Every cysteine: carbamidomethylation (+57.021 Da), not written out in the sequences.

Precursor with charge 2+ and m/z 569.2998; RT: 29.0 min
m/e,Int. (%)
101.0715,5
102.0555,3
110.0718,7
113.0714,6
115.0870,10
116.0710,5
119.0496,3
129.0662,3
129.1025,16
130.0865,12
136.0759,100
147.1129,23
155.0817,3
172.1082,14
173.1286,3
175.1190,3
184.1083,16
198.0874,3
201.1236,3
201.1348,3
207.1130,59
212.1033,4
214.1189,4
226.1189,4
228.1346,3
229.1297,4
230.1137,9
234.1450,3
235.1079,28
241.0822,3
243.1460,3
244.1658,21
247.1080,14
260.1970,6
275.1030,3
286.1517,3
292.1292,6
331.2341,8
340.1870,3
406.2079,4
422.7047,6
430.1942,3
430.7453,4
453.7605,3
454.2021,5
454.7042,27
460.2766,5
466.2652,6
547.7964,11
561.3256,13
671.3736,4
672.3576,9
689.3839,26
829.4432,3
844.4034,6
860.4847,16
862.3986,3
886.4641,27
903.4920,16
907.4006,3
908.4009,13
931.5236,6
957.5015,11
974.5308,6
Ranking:
- YAGR[Deamidated]QTEALK, 99%
Modifications: citrullination on R4; Elemental formula: C49H80N14O17; Precursor error: +2.2 ppm; Explained intensity: 62%; Protein match: 26S proteasome non-ATPase regulatory subunit 11 (PSMD11, O00231); Protein positions: 279-288; Protein's organism: Homo sapiens; Stretches of unproven order: none
Peak identities:
136.0759: imm Y
207.1130: a(2)
235.1079: b(2)
886.4641: y(8)-17
689.3839: y(6)
147.1129: y(1)
903.4920: y(8)
129.1025: y(1)-18
561.3256: y(5)
130.0865: y(1)-17
957.5015: y(9)-17
230.1137: QT internal
672.3576: y(6)-17
331.2341: y(3)
260.1970: y(2)
974.5308: y(9)
292.1292: b(3)
101.0715: imm Q
460.2766: y(4)
671.3736: y(6)-18
212.1033: QT-18 internal
129.0662: AG internal
102.0555: imm E
829.4432: y(7)-17
286.1517: R[Deamidated]Q internal
430.1942: QTEA internal

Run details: The biological material was derived from Homo sapiens. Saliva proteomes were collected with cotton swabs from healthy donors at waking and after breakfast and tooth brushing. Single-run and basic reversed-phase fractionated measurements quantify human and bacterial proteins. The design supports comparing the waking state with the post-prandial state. The sample: material: saliva; clinical group: healthy; fraction: 3. Digestion was done with trypsin. Method used for fragmentation: HCD.